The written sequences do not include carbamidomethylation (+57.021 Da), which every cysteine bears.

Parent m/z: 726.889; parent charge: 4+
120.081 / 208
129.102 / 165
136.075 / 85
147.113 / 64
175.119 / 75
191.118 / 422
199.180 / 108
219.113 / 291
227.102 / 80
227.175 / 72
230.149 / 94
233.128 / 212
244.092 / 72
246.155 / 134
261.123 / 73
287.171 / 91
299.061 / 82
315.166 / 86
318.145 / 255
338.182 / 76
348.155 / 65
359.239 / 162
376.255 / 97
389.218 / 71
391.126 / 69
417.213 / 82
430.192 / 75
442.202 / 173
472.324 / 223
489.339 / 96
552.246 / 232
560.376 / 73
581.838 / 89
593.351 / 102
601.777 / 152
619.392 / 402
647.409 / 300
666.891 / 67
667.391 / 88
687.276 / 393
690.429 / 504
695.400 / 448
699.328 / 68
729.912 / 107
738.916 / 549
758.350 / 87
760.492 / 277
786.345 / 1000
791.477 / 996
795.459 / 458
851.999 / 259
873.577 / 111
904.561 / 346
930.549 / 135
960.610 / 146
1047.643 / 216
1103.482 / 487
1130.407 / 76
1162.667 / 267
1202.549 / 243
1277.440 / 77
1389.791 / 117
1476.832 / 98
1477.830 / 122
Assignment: SHLM[+15.9949]SDVPYGVLLSGGLDSSIISAITKK [0.99]
Modifications: oxidation on M4; Share of listed intensity explained: 63%; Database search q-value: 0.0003; Organism: Escherichia coli
Fragment assignments:
147.113	y1
376.255	y3
489.339	y4
560.376	y5
647.409	y6
760.492	y7
873.577	y8
960.610	y9
1047.643	y10
1162.667	y11
581.838	y11++
666.891	y13++
1389.791	y14
695.400	y14++
1476.832	y15
738.916	y15++
795.459	y16++
851.999	y17++
338.182	b3
687.276	b6
786.345	b7
442.202	b8++
1103.482	b10
552.246	b10++
1202.549	b11
601.777	b11++
129.102	y1-H2O
729.912	y15-H2O++
758.350	a7
199.180	internal-LL-CO
227.175	internal-LL
230.149	internal-TK
233.128	internal-PY-CO
261.123	internal-PY
315.166	internal-LSGG
318.145	internal-PYG
417.213	internal-VPYG
136.075	immonium Y
667.391	y13++ iso1
1477.830	y15 iso1

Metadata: The material is from Escherichia coli. Sample details: material: Fanconi anaemia monoubiquitin ligase complex; extract: SCX fractionation; fraction: SCX 25 to 28. The digest was prepared with trypsin. Instrument = Q Exactive.